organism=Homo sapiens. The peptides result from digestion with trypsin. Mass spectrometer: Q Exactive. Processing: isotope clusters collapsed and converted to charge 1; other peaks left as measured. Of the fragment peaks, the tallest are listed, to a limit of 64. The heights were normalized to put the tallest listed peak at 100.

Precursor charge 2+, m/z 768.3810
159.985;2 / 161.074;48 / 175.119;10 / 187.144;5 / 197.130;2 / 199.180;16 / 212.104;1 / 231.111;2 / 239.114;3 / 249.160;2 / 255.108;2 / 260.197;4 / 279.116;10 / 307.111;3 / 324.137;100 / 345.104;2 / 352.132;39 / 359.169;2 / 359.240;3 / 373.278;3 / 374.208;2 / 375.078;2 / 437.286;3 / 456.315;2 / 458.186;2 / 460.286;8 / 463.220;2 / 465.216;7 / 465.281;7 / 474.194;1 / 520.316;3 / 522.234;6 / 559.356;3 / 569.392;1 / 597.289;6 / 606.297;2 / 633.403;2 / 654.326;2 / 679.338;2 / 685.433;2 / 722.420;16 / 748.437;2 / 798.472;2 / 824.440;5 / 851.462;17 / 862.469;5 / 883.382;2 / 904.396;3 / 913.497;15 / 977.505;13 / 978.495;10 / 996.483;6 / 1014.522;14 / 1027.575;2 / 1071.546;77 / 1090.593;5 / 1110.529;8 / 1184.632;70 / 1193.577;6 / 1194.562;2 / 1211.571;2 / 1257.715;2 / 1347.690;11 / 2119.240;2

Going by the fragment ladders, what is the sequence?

The precursor m/z of 768.3810 at charge 2+ translates to a neutral mass of 1534.747 Da.

y series (read from the C-terminus; start 19.018, water plus a proton):
y1 175.119: +156.101 = R
y3 359.240: +184.121 = a gap, perhaps A + L/I
y4 460.286: +101.046 = T
y5 559.356: +99.070 = V
y6 722.420: +163.064 = Y
y7 851.462: +129.042 = E
y8 1014.522: +163.060 = Y
y9 1071.546: +57.024 = G
y10 1184.632: +113.086 = L/I
y11 1347.690: +163.058 = Y
From the end of the y ladder to the whole peptide (MH+): 188.06 = M with the terminal +57.02

b series read N-terminus first; origin at a proton (1.007):
b ion 352.132: +351.125 = a gap, not read here
b ion 465.216: +113.084 = L/I
b ion 522.234: +57.018 = G

These steps get as far as [Carbamidomethyl]-MYLGYEYVT{184.121}R, leaving the gaps open. Any L could be I.

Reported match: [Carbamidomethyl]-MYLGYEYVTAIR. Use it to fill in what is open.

The gap of 184.121 is AI, calculated 184.121.
Its calculated mass is 1534.749 Da, and the precursor gives 1534.747.

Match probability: 85%
Peak identities:
- y1, 175.12
- y3, 359.24
- y4, 460.29
- y5, 559.36
- y6, 722.42
- y7, 851.46
- y8, 1014.52
- y9, 1071.55
- y10, 1184.63
- y11, 1347.69
- b2, 352.13
- b3, 465.22
- b4, 522.23
- a1, 161.07
- a2, 324.14
- int(LGYE), 463.22